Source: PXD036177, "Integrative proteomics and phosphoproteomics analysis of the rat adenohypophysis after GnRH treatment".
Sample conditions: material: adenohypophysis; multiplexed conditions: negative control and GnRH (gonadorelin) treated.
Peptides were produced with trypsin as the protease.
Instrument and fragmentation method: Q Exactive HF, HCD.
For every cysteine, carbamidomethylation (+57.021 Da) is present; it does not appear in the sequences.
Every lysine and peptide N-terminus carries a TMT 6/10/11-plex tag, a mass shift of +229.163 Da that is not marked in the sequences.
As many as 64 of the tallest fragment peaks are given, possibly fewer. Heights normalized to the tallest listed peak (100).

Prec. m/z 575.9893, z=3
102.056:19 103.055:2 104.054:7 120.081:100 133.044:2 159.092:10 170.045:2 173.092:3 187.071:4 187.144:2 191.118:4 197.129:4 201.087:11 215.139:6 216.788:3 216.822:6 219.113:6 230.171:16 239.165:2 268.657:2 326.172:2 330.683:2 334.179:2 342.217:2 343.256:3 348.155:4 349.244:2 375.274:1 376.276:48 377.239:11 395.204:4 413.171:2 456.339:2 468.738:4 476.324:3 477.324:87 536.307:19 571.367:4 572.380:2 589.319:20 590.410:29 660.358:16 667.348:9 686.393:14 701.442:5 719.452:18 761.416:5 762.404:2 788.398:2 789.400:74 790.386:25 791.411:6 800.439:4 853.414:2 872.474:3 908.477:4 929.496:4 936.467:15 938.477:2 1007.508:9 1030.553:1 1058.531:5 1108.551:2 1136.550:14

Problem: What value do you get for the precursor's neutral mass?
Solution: That works out to 1724.946 Da: (m/z − 1.00728) × 3.

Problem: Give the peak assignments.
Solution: y1 +K (376.276), y2 +T (477.324), y2^2+ (239.165), y3 +I (590.410), y4 +E (719.452), b1 +F (377.239), b3 +PN[+0.9840] (589.319), b4 +A (660.358), b5 +E (789.400), b6 +F (936.467), b7 +A (1007.508), b8 +E (1136.550), y4-H2O (701.442), a1 (349.244), a6 (908.477), a8 (1108.551), int(AE-CO) (173.092), int(N[+0.9840]A) (187.071), int(IT-CO) (187.144), int(FA-CO) (191.118), int(IT-H2O) (197.129), int(AE) (201.087), int(IT) (215.139), int(FA) (219.113), int(AEF) (348.155), E immonium (102.056), F immonium (120.081), intact tag (230.171)

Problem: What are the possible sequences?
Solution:
* FPN[+0.9840]AEFAEITK 98%

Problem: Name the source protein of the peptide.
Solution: Albumin (Alb, P02770), residues 247 to 257.

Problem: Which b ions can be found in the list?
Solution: b1, b3, b4, b5, b6, b7 and b8.